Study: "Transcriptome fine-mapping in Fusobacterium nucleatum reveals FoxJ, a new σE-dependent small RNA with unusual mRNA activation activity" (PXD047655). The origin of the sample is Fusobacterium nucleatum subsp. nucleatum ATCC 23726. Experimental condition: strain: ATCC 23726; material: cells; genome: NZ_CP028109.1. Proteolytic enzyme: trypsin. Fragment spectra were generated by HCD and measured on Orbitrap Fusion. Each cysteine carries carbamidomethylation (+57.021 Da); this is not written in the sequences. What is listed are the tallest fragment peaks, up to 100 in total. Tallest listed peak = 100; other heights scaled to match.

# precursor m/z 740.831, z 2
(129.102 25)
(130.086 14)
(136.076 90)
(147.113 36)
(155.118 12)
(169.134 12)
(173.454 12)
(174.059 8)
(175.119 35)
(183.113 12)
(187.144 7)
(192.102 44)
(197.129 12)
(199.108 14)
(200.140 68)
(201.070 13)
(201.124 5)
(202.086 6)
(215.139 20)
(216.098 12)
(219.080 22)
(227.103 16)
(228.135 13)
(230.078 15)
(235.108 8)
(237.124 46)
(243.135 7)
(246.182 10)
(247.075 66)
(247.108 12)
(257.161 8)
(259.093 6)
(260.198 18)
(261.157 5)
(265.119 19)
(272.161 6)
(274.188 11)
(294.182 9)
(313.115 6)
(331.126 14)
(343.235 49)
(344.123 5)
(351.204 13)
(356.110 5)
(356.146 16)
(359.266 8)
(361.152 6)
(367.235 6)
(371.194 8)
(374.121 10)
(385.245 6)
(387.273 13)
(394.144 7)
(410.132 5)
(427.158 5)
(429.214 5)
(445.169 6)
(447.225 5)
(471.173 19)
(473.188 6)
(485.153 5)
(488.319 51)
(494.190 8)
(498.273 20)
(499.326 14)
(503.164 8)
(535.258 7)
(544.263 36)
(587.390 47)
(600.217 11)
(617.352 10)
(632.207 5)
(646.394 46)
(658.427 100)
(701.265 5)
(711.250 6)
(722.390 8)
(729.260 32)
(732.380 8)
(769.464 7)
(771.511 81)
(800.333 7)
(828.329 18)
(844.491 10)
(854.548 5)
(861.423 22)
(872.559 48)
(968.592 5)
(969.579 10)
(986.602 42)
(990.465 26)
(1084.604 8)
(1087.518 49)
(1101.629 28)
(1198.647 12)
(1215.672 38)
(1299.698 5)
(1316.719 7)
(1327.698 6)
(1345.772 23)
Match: MDFPEEDEEVLK
Estimated confidence: very strong
PTMs: none | Molecular formula: C64H97N13O25S | Calculated mass: 1479.6439 Da | Matched intensity: 19% | Cleavages seen: 9 of 11 | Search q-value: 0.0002 | Protein match: GTPase Der (der, Q8RGV7) | Protein's organism: Fusobacterium nucleatum
Marked peaks:
129.102  y1-H2O
130.086  y1-NH3
147.113  y1
219.080  a2
247.075  b2
260.198  y2
359.266  y3
394.144  b3
473.188  b4-H2O
535.258  y9-H2O 2+
544.263  y9 2+
617.352  y5
732.380  y6
861.423  y7
990.465  y8
1087.518  y9